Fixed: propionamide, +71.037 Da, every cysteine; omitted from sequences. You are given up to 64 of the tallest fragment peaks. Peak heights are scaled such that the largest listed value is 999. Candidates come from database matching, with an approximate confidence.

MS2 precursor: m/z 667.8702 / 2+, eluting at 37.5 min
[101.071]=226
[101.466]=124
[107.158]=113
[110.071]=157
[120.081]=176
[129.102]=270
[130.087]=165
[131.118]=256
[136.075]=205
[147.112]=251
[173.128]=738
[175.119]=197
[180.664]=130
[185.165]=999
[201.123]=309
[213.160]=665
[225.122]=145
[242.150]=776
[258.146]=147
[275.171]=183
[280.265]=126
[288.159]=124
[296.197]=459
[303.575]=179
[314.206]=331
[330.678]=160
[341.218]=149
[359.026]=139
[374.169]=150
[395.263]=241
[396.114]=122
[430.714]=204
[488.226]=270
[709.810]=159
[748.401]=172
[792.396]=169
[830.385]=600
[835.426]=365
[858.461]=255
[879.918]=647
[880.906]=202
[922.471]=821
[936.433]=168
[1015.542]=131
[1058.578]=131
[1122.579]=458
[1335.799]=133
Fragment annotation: 101.071 Q immonium | 129.102 y_1-H2O | 130.087 y_1-NH3 | 147.112 y_1 | 185.165 a_2 | 213.160 b_2 | 258.146 y_2-NH3 | 275.171 y_2 | 296.197 b_3-H2O | 314.206 b_3 | 341.218 internal-LVQ | 395.263 b_4-H2O | 748.401 y_7 | 835.426 y_8 | 858.461 y_9-CH4SO | 922.471 y_9 | 1058.578 y_11-CH4SO | 1122.579 y_11
Interpretation: VITVSSGGM[Oxidation]LVQK
Assignment confidence: almost certain
Chemical formula: C57H103N15O19S; Monoisotopic mass: 1333.7275 Da; Precursor mass error: -1.3 ppm; Backbone bonds with an ion: 7 of 12; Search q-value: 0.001; Protein match: Dehydrogenase/reductase SDR family member 12 (DHRS12, A6QP05)

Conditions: Source organism: Bos taurus. Experimental condition: strain: German Holstein; material: kidney cortex and medulla; medium: total mixed ration, 15% crude protein. Enzyme: trypsin. The peptides were measured on Q Exactive HF.